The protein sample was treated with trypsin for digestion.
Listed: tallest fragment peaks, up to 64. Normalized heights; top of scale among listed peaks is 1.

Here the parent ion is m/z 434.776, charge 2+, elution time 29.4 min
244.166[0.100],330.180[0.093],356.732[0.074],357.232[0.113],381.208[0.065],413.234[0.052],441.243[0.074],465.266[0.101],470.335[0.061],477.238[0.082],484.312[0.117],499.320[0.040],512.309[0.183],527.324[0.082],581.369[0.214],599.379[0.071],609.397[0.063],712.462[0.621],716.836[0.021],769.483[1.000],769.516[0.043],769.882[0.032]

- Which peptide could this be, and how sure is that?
  VGLELIPK
Match probability: 0.99
Close rivals: none

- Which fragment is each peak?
  - y2, 244.166
- y4, 470.335
- y5, 599.379
- y6, 712.462
- y6^2, 356.732
- y7, 769.483
- b5, 512.309
- y5-H2O, 581.369
- a5, 484.312

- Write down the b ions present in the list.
  b5.

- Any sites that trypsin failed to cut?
  Missed sites: 0.